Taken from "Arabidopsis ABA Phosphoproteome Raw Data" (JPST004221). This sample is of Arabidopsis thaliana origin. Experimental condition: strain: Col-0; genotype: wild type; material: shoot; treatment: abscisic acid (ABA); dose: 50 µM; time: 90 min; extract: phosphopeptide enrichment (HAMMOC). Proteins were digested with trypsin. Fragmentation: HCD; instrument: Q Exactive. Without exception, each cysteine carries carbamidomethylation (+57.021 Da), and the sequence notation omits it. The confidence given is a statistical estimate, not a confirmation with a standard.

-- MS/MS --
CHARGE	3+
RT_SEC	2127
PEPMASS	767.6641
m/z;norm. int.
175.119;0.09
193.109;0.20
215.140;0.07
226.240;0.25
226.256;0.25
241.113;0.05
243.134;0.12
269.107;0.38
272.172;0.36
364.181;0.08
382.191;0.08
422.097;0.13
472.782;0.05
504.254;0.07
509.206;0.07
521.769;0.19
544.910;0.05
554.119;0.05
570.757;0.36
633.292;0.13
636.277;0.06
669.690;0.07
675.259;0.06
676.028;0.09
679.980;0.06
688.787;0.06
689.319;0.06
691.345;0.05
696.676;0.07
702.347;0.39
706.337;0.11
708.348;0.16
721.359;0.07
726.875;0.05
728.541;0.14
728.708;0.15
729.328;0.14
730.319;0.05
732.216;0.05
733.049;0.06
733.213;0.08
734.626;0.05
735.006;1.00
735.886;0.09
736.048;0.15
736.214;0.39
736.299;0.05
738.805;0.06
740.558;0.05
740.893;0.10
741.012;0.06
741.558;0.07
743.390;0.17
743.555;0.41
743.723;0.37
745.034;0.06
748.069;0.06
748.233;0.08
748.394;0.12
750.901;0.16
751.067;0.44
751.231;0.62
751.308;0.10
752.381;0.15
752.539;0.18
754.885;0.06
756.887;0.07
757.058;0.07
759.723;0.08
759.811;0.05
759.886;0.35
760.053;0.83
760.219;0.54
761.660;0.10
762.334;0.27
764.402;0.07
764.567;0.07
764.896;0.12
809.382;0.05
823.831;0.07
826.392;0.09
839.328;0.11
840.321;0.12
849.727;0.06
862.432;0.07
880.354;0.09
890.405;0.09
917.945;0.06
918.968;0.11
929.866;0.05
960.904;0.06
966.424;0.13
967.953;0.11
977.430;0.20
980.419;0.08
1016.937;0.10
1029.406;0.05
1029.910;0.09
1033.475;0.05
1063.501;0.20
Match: HMLSQQTPGT[Phospho]PRT[Phospho]PRT[Phospho]PR - 85%
Modifications: phosphorylation on T10, phosphorylation on T13 and phosphorylation on T16; Theoretical neutral mass: 2299.9688 Da; Precursor error: +0.7 ppm; Bond coverage: 7 of 17; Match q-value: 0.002; Species: Arabidopsis thaliana; Stretches of unproven order: H1-M2, S4-T7, P8-T10, P11-T13, P14-T16
Peaks accounted for:
m/z 175.119: y1
m/z 272.172: y2
m/z 706.337: y5
m/z 570.757: y8 2+
m/z 1016.937: y16 2+
m/z 269.107: b2
m/z 382.191: b3
m/z 826.392: b7
m/z 689.319: y5-NH3
m/z 521.769: y8-H3PO4 2+
m/z 967.953: y16-H3PO4 2+
m/z 1033.475: y17-H3PO4 2+
m/z 364.181: b3-H2O
m/z 1063.501: b10-H3PO4
m/z 966.424: b16-H3PO4 2+
m/z 241.113: a2
m/z 735.006: parent-H3PO4 3+
m/z 761.660: parent-H2O 3+